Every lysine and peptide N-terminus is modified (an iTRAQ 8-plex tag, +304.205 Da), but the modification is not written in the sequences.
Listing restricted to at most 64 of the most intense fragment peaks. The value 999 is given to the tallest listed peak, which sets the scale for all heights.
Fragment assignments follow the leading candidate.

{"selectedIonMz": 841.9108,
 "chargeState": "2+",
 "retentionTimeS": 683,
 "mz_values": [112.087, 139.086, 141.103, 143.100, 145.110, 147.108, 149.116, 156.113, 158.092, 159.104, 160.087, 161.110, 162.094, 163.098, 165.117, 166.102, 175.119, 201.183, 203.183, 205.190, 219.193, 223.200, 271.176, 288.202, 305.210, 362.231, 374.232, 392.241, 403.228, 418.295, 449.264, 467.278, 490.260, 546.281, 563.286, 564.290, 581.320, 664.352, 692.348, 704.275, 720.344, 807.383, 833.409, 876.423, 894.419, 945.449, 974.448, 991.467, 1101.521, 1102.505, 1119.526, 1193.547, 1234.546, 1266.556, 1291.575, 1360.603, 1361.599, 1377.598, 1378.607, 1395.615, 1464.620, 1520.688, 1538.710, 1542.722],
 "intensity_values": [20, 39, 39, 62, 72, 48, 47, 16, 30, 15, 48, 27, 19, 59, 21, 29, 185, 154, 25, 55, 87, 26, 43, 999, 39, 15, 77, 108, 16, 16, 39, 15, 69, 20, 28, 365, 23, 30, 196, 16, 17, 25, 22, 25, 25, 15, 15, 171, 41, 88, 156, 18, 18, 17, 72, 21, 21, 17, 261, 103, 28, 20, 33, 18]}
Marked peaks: y(1) +R = 175.119, y(2) +L = 288.202, y(3) +D = 403.228, y(4) +S = 490.260, y(6) +TE = 720.344, y(7) +S = 807.383, y(8) +S = 894.419, y(9) +P = 991.467, y(10) +Q = 1119.526, y(11) +D = 1234.546, y(12) +G = 1291.575, b(1) +S = 392.241, b(2) +G = 449.264, b(3) +D = 564.290, b(4) +Q = 692.348, b(6) +PS = 876.423, b(9) +STE = 1193.547, b(11) +SD = 1395.615, y(1)-NH3 = 158.092, y(2)-NH3 = 271.176, y(9)-NH3 = 974.448, y(10)-H2O = 1101.521, y(10)-NH3 = 1102.505, b(3)-H2O = 546.281, b(7)-H2O = 945.449, b(11)-H2O = 1377.598, b(11)-NH3 = 1378.607, a(4) = 664.352, imm. R-NH3 = 112.087, tag ion = 305.210
Best hit: SGDQPSSTESDLR
Reliability: 99%
Modified residues: only the fixed ones; Elemental formula: C60[13C]7H111N20[15N]O29; Calculated monoisotopic mass: 1681.8062 Da; Precursor error: +0.5 ppm; Intensity explained: 72%; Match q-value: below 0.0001; Order taken from the database: T8-E9

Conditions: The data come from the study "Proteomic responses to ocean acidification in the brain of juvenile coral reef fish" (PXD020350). The sample material stems from Acanthochromis polyacanthus. Experimental condition: material: whole brain; time: juvenile, 5 weeks old; extract: protein, tryptic peptides, SCX fractionated; mixed channels: control and elevated CO2 (short-term, long-term, inter-generational) for sensitive and tolerant parental phenotypes. Cleavage enzyme: trypsin. The peptides were measured on Q Exactive HF.